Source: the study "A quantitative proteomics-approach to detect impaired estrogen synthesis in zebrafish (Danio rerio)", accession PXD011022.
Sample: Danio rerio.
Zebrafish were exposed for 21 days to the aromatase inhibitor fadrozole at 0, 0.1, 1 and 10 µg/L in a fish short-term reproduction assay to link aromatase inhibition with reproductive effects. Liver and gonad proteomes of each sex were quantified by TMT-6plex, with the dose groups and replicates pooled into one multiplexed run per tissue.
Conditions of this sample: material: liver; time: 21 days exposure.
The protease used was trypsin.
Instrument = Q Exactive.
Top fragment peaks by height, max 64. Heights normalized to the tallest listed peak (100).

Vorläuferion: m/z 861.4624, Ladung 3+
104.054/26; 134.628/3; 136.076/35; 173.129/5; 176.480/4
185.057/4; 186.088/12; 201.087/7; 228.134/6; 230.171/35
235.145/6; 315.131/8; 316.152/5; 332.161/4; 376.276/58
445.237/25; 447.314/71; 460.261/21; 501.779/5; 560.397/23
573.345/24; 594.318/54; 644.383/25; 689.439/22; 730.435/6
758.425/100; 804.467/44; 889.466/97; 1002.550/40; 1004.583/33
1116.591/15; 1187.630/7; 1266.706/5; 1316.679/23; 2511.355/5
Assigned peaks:
376.276 y1
447.314 y2
560.397 y3
689.439 y4
804.467 y5
1004.583 y7
1266.706 y9
460.261 b2
573.345 b3
644.383 b4
758.425 b5
889.466 b6
1002.550 b7
1116.591 b8
1187.630 b9
1316.679 b10
730.435 a5
186.088 internal-AN
201.087 internal-AE
228.134 internal-IN
315.131 internal-NAE
316.152 internal-SLD
104.054 Imm-M
136.076 Imm-Y
230.171 tag ion
Peptide: [TMT6plex]-TELANMINAEYVSLDELAK[TMT6plex] [99%]
Modifications: a TMT 6/10/11-plex tag on the N-terminus and a TMT 6/10/11-plex tag on K19
Chemical formula: C108[13C]8H190N24[15N]2O37S
Calculated monoisotopic mass: 2581.3715 Da
Explained intensity: 87%
Cleavages seen: 15 of 18
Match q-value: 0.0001
Protein match: Glyoxylate reductase/hydroxypyruvate reductase (grhprb, F1QYH7)
Measured neutral mass: 2581.365 Da